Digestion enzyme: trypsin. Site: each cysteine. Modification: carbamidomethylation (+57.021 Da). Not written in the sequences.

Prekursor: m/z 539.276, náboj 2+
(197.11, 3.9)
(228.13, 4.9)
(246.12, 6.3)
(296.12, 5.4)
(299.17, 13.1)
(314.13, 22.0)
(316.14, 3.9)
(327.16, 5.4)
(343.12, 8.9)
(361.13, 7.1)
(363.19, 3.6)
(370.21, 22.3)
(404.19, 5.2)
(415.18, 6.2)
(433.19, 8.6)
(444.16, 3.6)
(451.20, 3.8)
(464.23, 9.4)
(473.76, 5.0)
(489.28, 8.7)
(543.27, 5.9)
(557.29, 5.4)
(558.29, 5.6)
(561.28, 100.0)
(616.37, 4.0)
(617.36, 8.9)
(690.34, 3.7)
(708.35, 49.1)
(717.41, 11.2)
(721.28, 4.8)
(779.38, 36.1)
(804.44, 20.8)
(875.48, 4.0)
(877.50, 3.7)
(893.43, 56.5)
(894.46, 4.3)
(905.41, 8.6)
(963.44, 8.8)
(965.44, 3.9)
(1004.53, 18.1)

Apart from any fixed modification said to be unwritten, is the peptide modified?
No, nothing to report.

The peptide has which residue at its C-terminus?
Lysine, K.

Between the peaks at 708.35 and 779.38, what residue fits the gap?
A difference of 71.03 is observed; it matches alanine (A), residue mass 71.04.

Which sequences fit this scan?
AINAFPTDTK
Chance of being right: 0.99

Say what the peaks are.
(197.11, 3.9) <?>
(228.13, 4.9) <?>
(246.12, 6.3) <?>
(296.12, 5.4) <?>
(299.17, 13.1) <b3>
(314.13, 22.0) <int PTD>
(316.14, 3.9) <?>
(327.16, 5.4) <?>
(343.12, 8.9) <?>
(361.13, 7.1) <?>
(363.19, 3.6) <y3>
(370.21, 22.3) <b4>
(404.19, 5.2) <?>
(415.18, 6.2) <int PTDT>
(433.19, 8.6) <?>
(444.16, 3.6) <?>
(451.20, 3.8) <?>
(464.23, 9.4) <y4>
(473.76, 5.0) <?>
(489.28, 8.7) <?>
(543.27, 5.9) <y5-18>
(557.29, 5.4) <?>
(558.29, 5.6) <?>
(561.28, 100.0) <y5>
(616.37, 4.0) <?>
(617.36, 8.9) <?>
(690.34, 3.7) <y6-18>
(708.35, 49.1) <y6>
(717.41, 11.2) <?>
(721.28, 4.8) <?>
(779.38, 36.1) <y7>
(804.44, 20.8) <?>
(875.48, 4.0) <?>
(877.50, 3.7) <?>
(893.43, 56.5) <y8>
(894.46, 4.3) <?>
(905.41, 8.6) <?>
(963.44, 8.8) <?>
(965.44, 3.9) <?>
(1004.53, 18.1) <?>

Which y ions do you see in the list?
y3, y4, y5, y6, y7 and y8.

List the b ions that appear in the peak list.
b3 and b4.

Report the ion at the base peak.
Peak m/z 561.28 -> y5: the last 5 residues (PTDTK), charge 1+.

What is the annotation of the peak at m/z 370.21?
m/z 370.21 represents b4, namely the first 4 residues (AINA), charge 1+.